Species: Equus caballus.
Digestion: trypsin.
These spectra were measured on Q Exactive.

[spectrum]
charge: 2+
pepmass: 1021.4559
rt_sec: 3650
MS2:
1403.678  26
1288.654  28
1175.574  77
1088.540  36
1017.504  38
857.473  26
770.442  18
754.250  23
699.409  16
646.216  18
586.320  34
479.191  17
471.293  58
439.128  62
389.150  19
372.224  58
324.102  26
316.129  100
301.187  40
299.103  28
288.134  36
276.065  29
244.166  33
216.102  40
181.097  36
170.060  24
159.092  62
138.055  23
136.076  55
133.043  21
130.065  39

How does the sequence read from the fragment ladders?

For the precursor at m/z 1021.4559 in charge state 2+, the neutral mass is 2040.897 Da.

In the y series, reading runs from the C-terminus and begins at water plus a proton (19.018):
y2 244.166: +225.148 = a mass that would fit K + P
y3 301.187: +57.021 = G
y4 372.224: +71.037 = A
y5 471.293: +99.069 = V
y6 586.320: +115.027 = D
y7 699.409: +113.089 = L/I
y8 770.442: +71.033 = A
y9 857.473: +87.031 = S
y10 1017.504: +160.031 = C(+57.02)
y11 1088.540: +71.036 = A
y12 1175.574: +87.034 = S
y13 1288.654: +113.080 = L/I
y14 1403.678: +115.024 = D
The last y ion falls 638.23 short of MH+, which corresponds to an unread stretch

b series | from N-terminus | start H+ (1.007):
b2 316.129: +315.122 = a mass that would fit E + W
b3 479.191: +163.062 = Y
b5 754.250: +275.059 = a mass that would fit C(+57.02) + D

b 479.191 plus y 1403.678 differs from the neutral mass plus two protons by 160.04 = C(+57.02)

Putting the steps together: [gap 315.122]YC[Carbamidomethyl]DLSAC[Carbamidomethyl]SALDVAG[gap 225.148]. This is not a full sequence. Mass does not tell L from I, so L stands for either.

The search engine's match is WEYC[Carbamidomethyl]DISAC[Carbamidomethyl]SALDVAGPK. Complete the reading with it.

- WE: calculated 315.122, observed 315.122
- PK: calculated 225.148, observed 225.148
Its calculated mass is 2040.892 Da, and the precursor gives 2040.897.

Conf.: 99%
Assignments: {"316.129": "b2", "1175.574": "y12", "439.128": "internal YC[Carbamidomethyl]D", "159.092": "imm(W)", "471.293": "y5", "372.224": "y4", "136.076": "imm(Y)", "301.187": "y3", "1017.504": "y10", "1088.540": "y11", "288.134": "a2", "586.320": "y6", "244.166": "y2", "276.065": "internal C[Carbamidomethyl]D", "1288.654": "y13", "324.102": "internal YC[Carbamidomethyl]", "857.473": "y9", "1403.678": "y14", "754.250": "b5", "133.043": "imm(C(cam))", "389.150": "internal C[Carbamidomethyl]DI", "770.442": "y8", "479.191": "b3", "699.409": "y7"}